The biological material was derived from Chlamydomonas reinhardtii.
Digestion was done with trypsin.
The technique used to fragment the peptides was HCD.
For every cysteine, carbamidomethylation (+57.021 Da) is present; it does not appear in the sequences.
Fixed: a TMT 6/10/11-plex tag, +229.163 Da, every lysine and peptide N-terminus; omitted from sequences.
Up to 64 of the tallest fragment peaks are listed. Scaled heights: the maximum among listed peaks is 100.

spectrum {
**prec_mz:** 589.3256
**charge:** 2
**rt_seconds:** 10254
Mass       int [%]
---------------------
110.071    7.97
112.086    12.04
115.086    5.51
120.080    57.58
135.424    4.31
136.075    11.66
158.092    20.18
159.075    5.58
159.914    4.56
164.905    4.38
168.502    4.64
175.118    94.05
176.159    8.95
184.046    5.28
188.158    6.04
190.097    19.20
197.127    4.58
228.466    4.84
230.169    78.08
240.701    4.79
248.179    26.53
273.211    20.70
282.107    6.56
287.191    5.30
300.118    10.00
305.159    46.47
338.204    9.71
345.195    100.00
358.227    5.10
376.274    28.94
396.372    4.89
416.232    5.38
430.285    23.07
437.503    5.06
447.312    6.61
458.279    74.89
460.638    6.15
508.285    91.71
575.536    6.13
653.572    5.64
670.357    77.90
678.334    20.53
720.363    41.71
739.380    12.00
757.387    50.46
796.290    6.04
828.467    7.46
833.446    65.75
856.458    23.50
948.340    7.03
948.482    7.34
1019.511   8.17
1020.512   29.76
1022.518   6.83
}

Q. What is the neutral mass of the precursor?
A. Result 1176.637 Da; calc: (m/z − 1.00728) × 2.

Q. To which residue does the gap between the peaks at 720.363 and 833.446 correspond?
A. The residue mass of leucine or isoleucine (L/I) is 113.084, which matches the gap of 113.083.

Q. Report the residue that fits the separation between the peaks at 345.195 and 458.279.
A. Gap of 113.084 observed, consistent with residue mass 113.084 for leucine or isoleucine (L/I).

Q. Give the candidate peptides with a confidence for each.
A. DIPDSVFR
Chance of being right: 99%

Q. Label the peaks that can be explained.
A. 112.09 (Imm-R-NH3); 120.08 (Imm-F); 158.09 (y(1)-NH3); 175.12 (y(1)); 230.17 (cleaved tag); 282.11 (PDS-H2O internal); 300.12 (PDS internal); 305.16 (y(2)-NH3); 345.20 (b(1)); 430.29 (a(2)); 458.28 (b(2)); 508.29 (y(4)); 670.36 (b(4)); 720.36 (y(6)); 739.38 (b(5)-H2O); 757.39 (b(5)); 828.47 (a(6)); 833.45 (y(7)); 856.46 (b(6))

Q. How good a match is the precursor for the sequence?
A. m/z calculated: 589.3244. Resulting error: +2.1 ppm.